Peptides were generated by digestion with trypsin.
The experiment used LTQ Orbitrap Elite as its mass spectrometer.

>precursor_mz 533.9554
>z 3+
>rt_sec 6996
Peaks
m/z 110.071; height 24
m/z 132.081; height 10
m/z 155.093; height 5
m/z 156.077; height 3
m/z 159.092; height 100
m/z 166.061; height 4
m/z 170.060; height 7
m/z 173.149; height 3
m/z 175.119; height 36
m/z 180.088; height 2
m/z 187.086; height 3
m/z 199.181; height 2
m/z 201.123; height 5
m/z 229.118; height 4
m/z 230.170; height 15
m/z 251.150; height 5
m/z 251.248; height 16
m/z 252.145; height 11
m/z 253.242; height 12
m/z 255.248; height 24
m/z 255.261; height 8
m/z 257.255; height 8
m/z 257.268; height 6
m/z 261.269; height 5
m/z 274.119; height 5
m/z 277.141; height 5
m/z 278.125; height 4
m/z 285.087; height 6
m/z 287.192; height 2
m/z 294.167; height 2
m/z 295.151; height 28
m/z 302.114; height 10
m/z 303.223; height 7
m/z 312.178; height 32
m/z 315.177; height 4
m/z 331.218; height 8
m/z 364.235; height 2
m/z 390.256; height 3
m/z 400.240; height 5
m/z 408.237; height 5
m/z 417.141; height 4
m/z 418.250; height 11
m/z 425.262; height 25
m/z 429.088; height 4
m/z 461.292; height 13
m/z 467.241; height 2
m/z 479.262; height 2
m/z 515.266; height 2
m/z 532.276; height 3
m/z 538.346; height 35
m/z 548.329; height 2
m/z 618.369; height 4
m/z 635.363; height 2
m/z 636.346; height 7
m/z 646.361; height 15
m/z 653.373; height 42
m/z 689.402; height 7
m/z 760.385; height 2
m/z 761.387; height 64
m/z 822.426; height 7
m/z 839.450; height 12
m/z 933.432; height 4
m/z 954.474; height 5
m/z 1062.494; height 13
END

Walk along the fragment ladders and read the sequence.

The precursor, m/z 533.9554 with charge state 3+, has neutral mass 1598.844 Da.

The y series is read from the C-terminus and starts from water plus a proton (19.018):
y1 175.119: +156.101 = R
y2 312.178: +137.059 = H
y3 425.262: +113.084 = L/I
y4 538.346: +113.084 = L/I
y5 653.373: +115.027 = D
y6 839.450: +186.077 = W
y7 954.474: +115.024 = D
Subtract the last y ion from the whole peptide (MH+): 645.38 = residues not identified by this step

b series, read from the N-terminus, beginning at a proton (1.007):
b1 331.218: +330.211 = T with the terminal +229.16
b2 418.250: +87.032 = S
b4 646.361: +228.111 = a gap that may be D + L/I, or E + V, or M + P (this step gives no order)
b5 761.387: +115.026 = D
b7 1062.494: +301.107 = a gap that may be D + W (this step gives no order)

These singly charged ions give only part of the sequence: [TMT6plex]-TS[228.111 Da]DWDLLHR. L stands for leucine or isoleucine, which have the same mass.

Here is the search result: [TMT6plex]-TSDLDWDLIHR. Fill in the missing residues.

228.111 Da is DL, whose residues add up to 228.111.
Peptide mass: 1598.826 Da (calculated).

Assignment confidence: strong, 90%
Explained peaks: 110.071 [immonium H], 159.092 [immonium W], 175.119 [y1], 201.123 [int. DL-CO], 229.118 [int. DL], 230.170 [tag ion], 251.150 [int. IH], 274.119 [int. DW-CO], 294.167 [y2-H2O], 295.151 [y2-NH3], 302.114 [int. DW], 303.223 [a1], 312.178 [y2], 331.218 [b1], 364.235 [int. LIH], 390.256 [a2], 400.240 [b2-H2O], 408.237 [y3-NH3], 417.141 [int. DWD], 418.250 [b2], 425.262 [y3], 479.262 [int. DLIH], 515.266 [b3-H2O], 538.346 [y4], 618.369 [a4], 635.363 [y5-H2O], 636.346 [y5-NH3], 646.361 [b4], 653.373 [y5], 761.387 [b5], 822.426 [y6-NH3], 839.450 [y6], 954.474 [y7], 1062.494 [b7]